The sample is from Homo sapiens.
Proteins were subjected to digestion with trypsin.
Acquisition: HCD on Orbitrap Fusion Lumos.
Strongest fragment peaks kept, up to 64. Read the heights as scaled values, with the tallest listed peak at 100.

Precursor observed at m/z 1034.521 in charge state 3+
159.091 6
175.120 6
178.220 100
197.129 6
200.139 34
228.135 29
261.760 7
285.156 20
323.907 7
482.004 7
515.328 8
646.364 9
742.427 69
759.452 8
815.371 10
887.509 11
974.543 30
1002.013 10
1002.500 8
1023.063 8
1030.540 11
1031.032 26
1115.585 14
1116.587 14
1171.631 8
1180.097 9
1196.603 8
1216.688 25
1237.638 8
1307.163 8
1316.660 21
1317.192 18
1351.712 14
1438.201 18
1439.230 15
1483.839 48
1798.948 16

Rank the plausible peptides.
* NIGWGTDQGIGGFGEEPGIK(gg)SQLMNLIR (prob. 0.99)

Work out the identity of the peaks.
mz,ion
159.091,imm(W)
175.120,y1
200.139,a2
228.135,b2
285.156,b3
515.328,y4
646.364,y5
742.427,y12 2+
759.452,y6
887.509,y7
974.543,y8
1002.013,y17 2+
1030.540,y18 2+
1115.585,y20 2+
1216.688,y9
1307.163,y24-H2O 2+
1483.839,y12
1798.948,y15

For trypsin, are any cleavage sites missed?
It has none.

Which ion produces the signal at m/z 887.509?
At m/z 887.509: y7, corresponding to the last 7 residues (QLMNLIR), charge 1+.